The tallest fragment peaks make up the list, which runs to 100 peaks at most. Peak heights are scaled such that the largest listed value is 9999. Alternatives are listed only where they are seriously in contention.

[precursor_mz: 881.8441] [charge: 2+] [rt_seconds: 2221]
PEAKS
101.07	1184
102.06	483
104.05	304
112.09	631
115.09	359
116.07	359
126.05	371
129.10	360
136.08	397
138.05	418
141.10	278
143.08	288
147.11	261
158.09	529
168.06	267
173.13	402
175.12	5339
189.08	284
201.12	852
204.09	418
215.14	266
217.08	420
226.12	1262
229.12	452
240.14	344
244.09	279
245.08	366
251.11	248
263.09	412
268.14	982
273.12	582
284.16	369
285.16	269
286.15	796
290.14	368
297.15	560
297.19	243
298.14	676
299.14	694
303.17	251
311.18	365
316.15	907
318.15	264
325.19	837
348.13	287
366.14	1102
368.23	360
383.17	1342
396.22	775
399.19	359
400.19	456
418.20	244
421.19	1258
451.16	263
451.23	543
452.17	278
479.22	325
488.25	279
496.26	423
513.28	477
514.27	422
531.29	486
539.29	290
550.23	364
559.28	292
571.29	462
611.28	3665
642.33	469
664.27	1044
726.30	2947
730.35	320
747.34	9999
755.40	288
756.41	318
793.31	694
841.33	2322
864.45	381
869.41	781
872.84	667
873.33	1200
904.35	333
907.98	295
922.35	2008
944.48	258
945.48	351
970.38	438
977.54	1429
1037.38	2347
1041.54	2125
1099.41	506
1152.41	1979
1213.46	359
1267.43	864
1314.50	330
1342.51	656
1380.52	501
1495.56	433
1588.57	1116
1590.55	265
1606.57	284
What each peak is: 175.12 (y1 +R); 290.14 (y2 +D); 421.19 (y3 +M); 550.23 (y4 +E); 664.27 (y5 +N); 793.31 (y6 +E); 922.35 (y7 +E); 1037.38 (y8 +D); 1152.41 (y9 +D); 1267.43 (y10 +D); 1380.52 (y11 +I); 268.14 (b2 +[Gln->pyro-Glu]-QR); 383.17 (b3 +D); 611.28 (b5 +ID); 726.30 (b6 +D); 841.33 (b7 +D); 970.38 (b8 +E); 1099.41 (b9 +E); 1213.46 (b10 +N); 1342.51 (b11 +E); 1588.57 (b13 +MD); 158.09 (y1-NH3); 273.12 (y2-NH3); 904.35 (y7-H2O); 251.11 (b2-NH3); 366.14 (b3-NH3); 479.22 (b4-NH3); 240.14 (a2); 1314.50 (a11); 872.84 (prec-H2O^2); 873.33 (prec-NH3^2); 201.12 (int DI-CO); 217.08 (int DE-CO); 229.12 (int DI); 244.09 (int EN); 245.08 (int DE); 101.07 (imm(Q)); 102.06 (imm(E)); 104.05 (imm(M)); 112.09 (imm(R-NH3))
Top hit: [Gln->pyro-Glu]-QRDIDDDEENEMDR
Chance of being right: 0.99
Not ruled out: none
Modifications: cyclisation to pyroglutamate on the N-terminus
Molecular formula: C67H103N21O33S
Calculated mass: 1761.6748 Da
Precursor error: -0.6 ppm
Explained intensity: 53%
Backbone bonds with an ion: 12 of 13
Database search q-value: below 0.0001
From protein: Ubiquitin carboxyl-terminal hydrolase 36 (scny, Q9VRP5)
Residues: 921-934

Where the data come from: Sample organism: Drosophila melanogaster. For digestion, trypsin was used. Setup: Q Exactive, HCD.